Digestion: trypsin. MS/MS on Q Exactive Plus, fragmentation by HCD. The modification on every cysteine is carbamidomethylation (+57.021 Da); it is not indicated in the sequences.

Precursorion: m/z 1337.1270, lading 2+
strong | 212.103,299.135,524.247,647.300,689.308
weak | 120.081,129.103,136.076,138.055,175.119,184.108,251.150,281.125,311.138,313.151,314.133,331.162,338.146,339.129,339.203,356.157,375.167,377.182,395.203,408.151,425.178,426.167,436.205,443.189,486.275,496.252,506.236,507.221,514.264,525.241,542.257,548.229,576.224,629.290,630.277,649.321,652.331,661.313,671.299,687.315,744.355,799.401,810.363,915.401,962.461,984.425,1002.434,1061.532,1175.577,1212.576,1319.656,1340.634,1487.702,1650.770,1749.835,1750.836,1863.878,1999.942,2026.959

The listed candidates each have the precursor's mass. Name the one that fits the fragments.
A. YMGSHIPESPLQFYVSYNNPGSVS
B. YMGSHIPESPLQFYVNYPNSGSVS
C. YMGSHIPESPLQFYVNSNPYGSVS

B, namely YMGSHIPESPLQFYVNYPNSGSVS. b and y ions matched in the spectrum: 11 for A, 14 for B and 12 for C.

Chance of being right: 99%
Ions assigned: {"647.30": "y7", "689.31": "b6", "212.10": "int(PN)", "299.14": "int(PNS)", "576.22": "b5", "661.31": "a6", "542.26": "int(PNSGSV)", "810.36": "y8", "443.19": "int(PNSGS)", "356.16": "int(PNSG)", "629.29": "y7-H2O", "630.28": "y7-NH3", "339.20": "int(PLQ)", "136.08": "Imm-Y", "1340.63": "b12", "1002.43": "b9", "652.33": "int(PESPLQ)", "1750.84": "b15 isotope", "1487.70": "b13", "1650.77": "b14", "1863.88": "b16", "377.18": "int(YVN)", "281.13": "int(PNS-H2O)", "915.40": "b8", "548.23": "a5", "1749.84": "b15", "671.30": "b6-H2O", "331.16": "y4-H2O", "375.17": "int(NYP)", "311.14": "int(FY)", "436.21": "y5", "314.13": "int(PES)", "744.36": "b13++", "120.08": "Imm-F", "1212.58": "b11", "184.11": "int(PN-CO)", "395.20": "int(GSHI)", "984.43": "b9-H2O", "486.28": "int(PLQF)", "251.15": "int(HI)"}